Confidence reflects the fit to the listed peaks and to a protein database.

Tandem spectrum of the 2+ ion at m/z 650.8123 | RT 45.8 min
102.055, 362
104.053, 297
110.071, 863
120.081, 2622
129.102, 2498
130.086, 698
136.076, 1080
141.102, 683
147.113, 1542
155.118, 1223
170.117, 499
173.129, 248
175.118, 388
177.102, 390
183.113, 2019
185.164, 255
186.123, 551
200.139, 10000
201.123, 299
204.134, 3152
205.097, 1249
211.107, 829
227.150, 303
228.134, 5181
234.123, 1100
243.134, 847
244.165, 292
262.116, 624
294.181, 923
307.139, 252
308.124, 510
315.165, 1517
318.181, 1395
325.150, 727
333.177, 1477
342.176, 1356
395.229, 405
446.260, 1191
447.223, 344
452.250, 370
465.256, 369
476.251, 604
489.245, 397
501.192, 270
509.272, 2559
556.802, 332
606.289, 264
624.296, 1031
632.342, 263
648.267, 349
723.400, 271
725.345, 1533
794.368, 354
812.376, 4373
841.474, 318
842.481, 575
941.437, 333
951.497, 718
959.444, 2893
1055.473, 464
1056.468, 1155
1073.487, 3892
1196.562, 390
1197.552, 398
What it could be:
  NLNFSTDGGTFK [99%]
Modified residues: none | Calculated mass: 1299.6095 Da | Precursor error: +0.4 ppm | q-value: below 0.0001 | Observed mass: 1299.610 Da | Order not fixed by the main ion series: N1-L2
Peak labels:
102.055, 362 (?)
104.053, 297 (?)
110.071, 863 (?)
120.081, 2622 (immonium F)
129.102, 2498 (y1-H2O)
130.086, 698 (y1-NH3)
136.076, 1080 (?)
141.102, 683 (?)
147.113, 1542 (y1)
155.118, 1223 (?)
170.117, 499 (?)
173.129, 248 (?)
175.118, 388 (?)
177.102, 390 (?)
183.113, 2019 (?)
185.164, 255 (?)
186.123, 551 (?)
200.139, 10000 (a2)
201.123, 299 (?)
204.134, 3152 (?)
205.097, 1249 (?)
211.107, 829 (b2-NH3)
227.150, 303 (?)
228.134, 5181 (b2)
234.123, 1100 (NF-CO internal)
243.134, 847 (?)
244.165, 292 (?)
262.116, 624 (NF internal)
294.181, 923 (y2)
307.139, 252 (?)
308.124, 510 (?)
315.165, 1517 (?)
318.181, 1395 (?)
325.150, 727 (b3-NH3)
333.177, 1477 (?)
342.176, 1356 (b3)
395.229, 405 (y3)
446.260, 1191 (?)
447.223, 344 (?)
452.250, 370 (y4)
465.256, 369 (?)
476.251, 604 (?)
489.245, 397 (b4)
501.192, 270 (?)
509.272, 2559 (y5)
556.802, 332 (?)
606.289, 264 (y6-H2O)
624.296, 1031 (y6)
632.342, 263 (?)
648.267, 349 (?)
723.400, 271 (?)
725.345, 1533 (y7)
794.368, 354 (y8-H2O)
812.376, 4373 (y8)
841.474, 318 (?)
842.481, 575 (?)
941.437, 333 (y9-H2O)
951.497, 718 (?)
959.444, 2893 (y9)
1055.473, 464 (y10-H2O)
1056.468, 1155 (y10-NH3)
1073.487, 3892 (y10)
1196.562, 390 (?)
1197.552, 398 (?)

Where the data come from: Sample source (organism): Maribacter sp. MAR_2009_72. Experimental condition: strain: MAR_2009_72 (DSM 29384); material: cells; medium: HaHa_100V with 0.3 g/L casamino acids; treatment: galactose; dose: 2 g/L; time: harvest at OD600 0.25. Peptides were produced with trypsin as the protease. The spectra come from Q Exactive HF, and fragmentation was by HCD.